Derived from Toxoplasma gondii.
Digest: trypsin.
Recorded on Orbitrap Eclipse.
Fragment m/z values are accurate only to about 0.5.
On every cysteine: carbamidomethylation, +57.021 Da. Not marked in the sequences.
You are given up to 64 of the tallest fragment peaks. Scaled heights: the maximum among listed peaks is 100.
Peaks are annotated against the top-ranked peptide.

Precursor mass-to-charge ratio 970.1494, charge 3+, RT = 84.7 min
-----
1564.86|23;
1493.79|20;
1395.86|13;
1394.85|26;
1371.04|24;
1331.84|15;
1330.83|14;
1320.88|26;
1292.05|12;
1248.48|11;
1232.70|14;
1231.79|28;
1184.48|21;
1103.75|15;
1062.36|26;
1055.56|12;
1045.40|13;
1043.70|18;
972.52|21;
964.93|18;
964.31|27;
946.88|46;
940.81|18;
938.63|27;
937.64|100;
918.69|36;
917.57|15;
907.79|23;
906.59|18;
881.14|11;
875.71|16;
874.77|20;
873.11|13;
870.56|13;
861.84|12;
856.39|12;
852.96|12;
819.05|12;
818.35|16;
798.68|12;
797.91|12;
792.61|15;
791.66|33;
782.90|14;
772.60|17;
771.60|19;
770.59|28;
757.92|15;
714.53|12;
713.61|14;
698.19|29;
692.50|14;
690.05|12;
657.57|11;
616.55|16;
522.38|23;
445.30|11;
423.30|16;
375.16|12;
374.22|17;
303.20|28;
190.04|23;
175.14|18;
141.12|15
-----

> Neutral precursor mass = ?
Taking the proton mass 1.00728 off the m/z and then multiplying by 3 gives 2907.426 Da.

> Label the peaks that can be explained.
141.12: a2 | 175.14: y1 | 423.30: y3 | 522.38: y4 | 616.55: y11^2 | 692.50: b14-H2O^2 | 698.19: y12^2 | 757.92: b15^2 | 791.66: y7 | 792.61: y7+i | 797.91: y14^2 | 856.39: b9-NH3 | 861.84: y23^3 or y15^2 | 906.59: y8 | 918.69: y16^2 | 946.88: y26^3 | 964.31: p-H2O^3 | 972.52: b10 | 1043.70: y9 | 1055.56: b11-H2O | 1062.36: y19^2 | 1184.48: y21^2 | 1231.79: y11 | 1232.70: y11+i | 1248.48: y22^2 | 1292.05: y23^2 | 1371.04: y25^2 | 1394.85: y12 | 1395.86: y12+i

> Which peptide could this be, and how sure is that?
* APTGSQDESVTLQSLYSTHDGLVVFTR (very high, 99%)

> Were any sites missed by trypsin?
No missed cleavages.

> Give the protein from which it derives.
Myosin heavy chain, putative (TGME49_316530, A0A125YNG5), residues 658 to 684.

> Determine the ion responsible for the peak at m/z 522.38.
m/z 522.38 = y4; the last 4 residues (VFTR), charge 1+.

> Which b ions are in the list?
b10 and b15.